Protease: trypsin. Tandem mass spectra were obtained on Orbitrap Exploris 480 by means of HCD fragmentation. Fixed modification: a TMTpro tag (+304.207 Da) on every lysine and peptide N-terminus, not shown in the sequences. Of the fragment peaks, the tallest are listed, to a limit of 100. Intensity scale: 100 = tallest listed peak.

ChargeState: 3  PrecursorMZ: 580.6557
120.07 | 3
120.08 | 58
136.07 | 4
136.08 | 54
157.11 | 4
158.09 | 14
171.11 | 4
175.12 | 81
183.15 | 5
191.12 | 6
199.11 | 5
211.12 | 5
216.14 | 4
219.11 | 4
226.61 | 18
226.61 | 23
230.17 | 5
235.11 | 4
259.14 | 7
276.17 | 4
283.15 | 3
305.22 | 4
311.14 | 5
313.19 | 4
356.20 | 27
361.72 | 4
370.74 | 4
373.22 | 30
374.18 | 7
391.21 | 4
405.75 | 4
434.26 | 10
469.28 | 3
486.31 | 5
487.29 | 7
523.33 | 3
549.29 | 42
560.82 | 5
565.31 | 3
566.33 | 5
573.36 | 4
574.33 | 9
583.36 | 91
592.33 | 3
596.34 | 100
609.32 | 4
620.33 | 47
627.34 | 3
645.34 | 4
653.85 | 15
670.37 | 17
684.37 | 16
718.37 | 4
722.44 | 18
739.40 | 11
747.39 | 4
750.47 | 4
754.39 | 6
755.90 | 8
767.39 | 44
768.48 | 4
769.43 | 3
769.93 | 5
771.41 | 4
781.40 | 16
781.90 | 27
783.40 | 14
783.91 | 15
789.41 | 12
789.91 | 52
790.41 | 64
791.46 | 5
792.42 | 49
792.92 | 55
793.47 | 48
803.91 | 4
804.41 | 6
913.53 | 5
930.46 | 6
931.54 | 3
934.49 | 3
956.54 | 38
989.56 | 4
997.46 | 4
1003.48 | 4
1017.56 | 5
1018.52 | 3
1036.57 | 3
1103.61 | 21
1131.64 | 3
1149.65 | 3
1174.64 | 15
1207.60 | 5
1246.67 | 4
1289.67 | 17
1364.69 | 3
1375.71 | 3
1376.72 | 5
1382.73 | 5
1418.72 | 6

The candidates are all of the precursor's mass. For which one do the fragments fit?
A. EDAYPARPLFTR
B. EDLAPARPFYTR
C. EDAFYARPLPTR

EDAFYARPLPTR (C). Matched b and y ions by option: 8 for A, 6 for B and 16 for C.

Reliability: 99%
Identified fragments: 120.08 [Imm-F] | 136.08 [Imm-Y] | 157.11 [y1-H2O] | 158.09 [y1-NH3] | 171.11 [int(PT-CO)] | 175.12 [y1] | 191.12 [int(AF-CO)] | 199.11 [int(PT)] | 219.11 [int(AF)] | 235.11 [int(YA)] | 259.14 [y2-NH3] | 276.17 [y2] | 283.15 [int(FY-CO)] | 305.22 [whole tag] | 311.14 [int(FY)] | 356.20 [y3-NH3] | 361.72 [y6-NH3++] | 373.22 [y3] | 391.21 [int(YAR)] | 405.75 [y7++] | 434.26 [b1] | 469.28 [y4-NH3] | 486.31 [y4] | 487.29 [y8++] | 549.29 [b2] | 560.82 [y9++] | 566.33 [y5-NH3] | 583.36 [y5] | 592.33 [a3] | 596.34 [y10++] | 620.33 [b3] | 645.34 [y11-NH3++] | 653.85 [y11++] | 684.37 [b9++] | 722.44 [y6-NH3] | 739.40 [a4] | 767.39 [b4] | 793.47 [y7-NH3] | 930.46 [b5] | 956.54 [y8-NH3] | 1103.61 [y9-NH3] | 1174.64 [y10-NH3] | 1289.67 [y11-NH3]